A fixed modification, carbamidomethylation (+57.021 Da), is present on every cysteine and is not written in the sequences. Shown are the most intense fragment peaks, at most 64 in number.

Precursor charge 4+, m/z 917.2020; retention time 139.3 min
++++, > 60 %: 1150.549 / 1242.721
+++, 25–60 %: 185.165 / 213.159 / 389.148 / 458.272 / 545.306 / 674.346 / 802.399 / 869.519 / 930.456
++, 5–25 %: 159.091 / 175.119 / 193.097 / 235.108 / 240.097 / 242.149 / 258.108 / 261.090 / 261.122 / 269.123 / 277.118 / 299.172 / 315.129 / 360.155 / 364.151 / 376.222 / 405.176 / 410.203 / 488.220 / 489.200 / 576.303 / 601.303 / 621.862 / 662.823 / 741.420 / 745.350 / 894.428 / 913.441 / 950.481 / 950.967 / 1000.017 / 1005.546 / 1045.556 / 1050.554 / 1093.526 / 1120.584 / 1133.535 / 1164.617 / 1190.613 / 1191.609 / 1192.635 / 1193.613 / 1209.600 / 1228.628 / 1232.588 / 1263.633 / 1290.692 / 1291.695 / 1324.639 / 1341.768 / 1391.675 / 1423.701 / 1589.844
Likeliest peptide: LVYAEPENQEAKDLLADVFEQIGYQQESPSVR
Estimated probability: 90%
Mods: none
Elemental formula: C162H249N41O56
Monoisotopic mass: 3664.7897 Da
Mass error: -2.9 ppm
Share of listed intensity explained: 53%
Bonds covered: 12 of 31
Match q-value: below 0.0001
Measured neutral mass: 3664.779 Da
Marked peaks: 175.12 y1, 185.17 a2, 213.16 b2, 235.11 internal-YA, 240.10 internal-QE-H2O, 242.15 internal-QI, 258.11 internal-QE, 277.12 internal-FE, 299.17 internal-QIG, 364.15 internal-YAE, 376.22 b3, 405.18 internal-FEQ, 458.27 y4, 545.31 y5, 576.30 b5, 674.35 y6, 802.40 b7, 913.44 y8-NH3, 930.46 y8, 1093.53 y9, 1150.55 y10, 1263.63 y11, 1423.70 b25-H2O 2+

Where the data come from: Species in the dataset: Alteromonas macleodii and Ruegeria pomeroyi DSS-3. Conditions of this sample: strain: DSS-3; material: cells; medium: acetate. The protease used was trypsin. Which instrument? Orbitrap Fusion.